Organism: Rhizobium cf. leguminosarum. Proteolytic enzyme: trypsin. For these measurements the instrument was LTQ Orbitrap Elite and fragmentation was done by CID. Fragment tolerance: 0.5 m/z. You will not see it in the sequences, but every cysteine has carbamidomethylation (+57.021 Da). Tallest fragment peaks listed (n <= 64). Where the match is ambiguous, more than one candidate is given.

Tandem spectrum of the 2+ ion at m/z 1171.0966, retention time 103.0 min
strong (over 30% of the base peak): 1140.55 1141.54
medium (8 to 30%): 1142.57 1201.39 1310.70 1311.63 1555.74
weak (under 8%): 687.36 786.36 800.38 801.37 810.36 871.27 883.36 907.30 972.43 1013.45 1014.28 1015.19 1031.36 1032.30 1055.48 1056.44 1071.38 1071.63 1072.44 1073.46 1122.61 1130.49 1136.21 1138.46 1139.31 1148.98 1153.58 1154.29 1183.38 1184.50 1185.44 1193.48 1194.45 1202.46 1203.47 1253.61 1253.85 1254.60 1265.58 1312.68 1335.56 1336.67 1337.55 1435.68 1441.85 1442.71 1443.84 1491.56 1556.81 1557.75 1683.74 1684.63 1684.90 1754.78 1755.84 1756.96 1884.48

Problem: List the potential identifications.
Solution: WSAIEAQNMGIPATAIEAAVAAR (99%)

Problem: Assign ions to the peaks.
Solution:
687.36: y7
786.36: b7
800.38: y8
871.27: y9
883.36: b8-NH3
972.43: y10
1013.45: b9-H2O
1031.36: b9
1071.38: b10-NH3
1122.61: y12-H2O
1140.55: y12
1141.54: y12+i
1183.38: b11-H2O
1184.50: b11-NH3
1185.44: b11-NH3+i
1201.39: b11
1202.46: b11+i
1253.61: y13
1310.70: y14
1311.63: y14+i
1555.74: y16
1556.81: y16+i
1683.74: y17
1684.63: y17+i
1754.78: y18

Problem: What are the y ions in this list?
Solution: y7, y8, y9, y10, y12, y13, y14, y16, y17 and y18.

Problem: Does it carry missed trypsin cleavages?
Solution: Count: 0.

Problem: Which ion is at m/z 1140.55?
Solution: The peak at m/z 1140.55 is assigned to y12, which represents the last 12 residues (PATAIEAAVAAR), charge 1+.

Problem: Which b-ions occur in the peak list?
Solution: b7, b9 and b11.